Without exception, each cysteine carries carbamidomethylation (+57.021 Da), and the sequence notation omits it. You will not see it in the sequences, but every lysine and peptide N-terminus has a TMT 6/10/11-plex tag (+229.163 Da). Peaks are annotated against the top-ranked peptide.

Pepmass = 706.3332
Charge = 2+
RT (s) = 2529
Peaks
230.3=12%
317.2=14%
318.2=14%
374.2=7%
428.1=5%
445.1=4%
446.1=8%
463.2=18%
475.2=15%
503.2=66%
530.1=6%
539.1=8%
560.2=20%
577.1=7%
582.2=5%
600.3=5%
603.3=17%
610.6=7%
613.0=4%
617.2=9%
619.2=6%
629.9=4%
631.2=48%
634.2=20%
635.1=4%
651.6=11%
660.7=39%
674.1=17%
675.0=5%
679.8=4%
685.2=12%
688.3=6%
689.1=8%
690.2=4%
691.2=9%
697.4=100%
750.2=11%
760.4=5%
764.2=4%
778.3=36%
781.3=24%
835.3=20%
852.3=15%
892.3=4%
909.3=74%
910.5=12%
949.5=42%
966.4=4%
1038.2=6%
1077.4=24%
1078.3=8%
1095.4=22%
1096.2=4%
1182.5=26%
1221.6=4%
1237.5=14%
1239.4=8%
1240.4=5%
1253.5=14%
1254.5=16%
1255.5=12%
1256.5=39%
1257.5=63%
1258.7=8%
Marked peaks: 317.2 (b1) | 374.2 (b2) | 445.1 (y3-H2O) | 446.1 (y3-NH3) | 463.2 (y3) | 475.2 (a3) | 503.2 (b3) | 560.2 (b4) | 577.1 (y4) | 617.2 (y5-NH3) | 631.2 (b5) | 634.2 (y5) | 635.1 (y5 13C) | 697.4 (p-H2O²⁺) | 760.4 (b6-H2O) | 764.2 (y6-NH3) | 778.3 (b6) | 781.3 (y6) | 835.3 (b7) | 852.3 (y7) | 892.3 (y8-NH3) | 909.3 (y8) | 910.5 (y8 13C) | 949.5 (b8) | 1038.2 (y9) | 1077.4 (b9) | 1078.3 (b9 13C) | 1095.4 (y10) | 1096.2 (y10 13C) | 1237.5 (b10)
Suggested sequence: SGQ[Deamidated]GAFGNQCR, very high, 99%
Mods: deamidation on Q3
Elemental formula: C54[13C]4H91N18[15N]O20S
Precursor mass error: +0.4 ppm
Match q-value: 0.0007
Protein: 60S ribosomal protein L4-B (PAPYR_3199, A0ABQ8UQ40)
Organism: Paratrimastix pyriformis
Neutral mass: 1410.652 Da
Order not fixed by the main ion series: none

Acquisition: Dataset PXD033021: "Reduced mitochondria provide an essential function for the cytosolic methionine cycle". Source species: Paratrimastix pyriformis. Digested with trypsin. Instrument used: Orbitrap Fusion. Fragmentation used: CID. Expect fragment mass errors of up to 0.5 m/z.